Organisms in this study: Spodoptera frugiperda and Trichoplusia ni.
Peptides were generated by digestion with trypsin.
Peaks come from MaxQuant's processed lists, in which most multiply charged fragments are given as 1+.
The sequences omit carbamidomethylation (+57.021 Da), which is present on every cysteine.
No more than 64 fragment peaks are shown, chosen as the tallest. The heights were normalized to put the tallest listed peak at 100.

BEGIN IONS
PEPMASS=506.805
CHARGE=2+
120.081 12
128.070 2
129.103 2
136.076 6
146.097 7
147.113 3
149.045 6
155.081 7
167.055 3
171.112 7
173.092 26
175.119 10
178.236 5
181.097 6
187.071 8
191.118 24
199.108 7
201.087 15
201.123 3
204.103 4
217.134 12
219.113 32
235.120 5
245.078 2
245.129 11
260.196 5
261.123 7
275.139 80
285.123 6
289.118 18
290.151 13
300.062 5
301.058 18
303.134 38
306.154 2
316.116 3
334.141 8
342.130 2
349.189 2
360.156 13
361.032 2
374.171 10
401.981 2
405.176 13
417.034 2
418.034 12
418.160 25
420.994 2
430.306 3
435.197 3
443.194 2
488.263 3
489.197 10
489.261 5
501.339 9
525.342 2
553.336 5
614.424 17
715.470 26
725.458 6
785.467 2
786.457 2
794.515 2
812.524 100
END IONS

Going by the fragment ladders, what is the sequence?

The neutral mass of the precursor (m/z 506.805, 2+) is 1011.595 Da.

Beginning at water plus a proton (19.018), read the y ions from the C-terminus:
y1 147.113: +128.095 = K
y2 260.196: +113.083 = L/I
y4 430.306: +170.110 = a gap that fits A + V, or G + L/I (order open)
y5 501.339: +71.033 = A
y6 614.424: +113.085 = L/I
y7 715.470: +101.046 = T
y8 812.524: +97.054 = P
Whole peptide (MH+) minus the last y ion: 200.08 = a gap that fits A + E (order open)

Result: <gap 200.08>PTLA<gap 170.110>LK, incomplete where a mass is shown. I and L are not distinguished.

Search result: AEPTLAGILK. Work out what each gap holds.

- AE: calculated 200.080, observed 200.08
- GI: calculated 170.106, observed 170.110
Whole peptide: calculated 1011.596 Da, measured 1011.595.

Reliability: very high, 99%
Fragment assignments: {"147.113": "y1", "260.196": "y2", "430.306": "y4", "501.339": "y5", "614.424": "y6", "715.470": "y7", "812.524": "y8", "201.087": "b2", "129.103": "y1-H2O", "794.515": "y8-H2O", "173.092": "a2", "553.336": "internal PTLAGI"}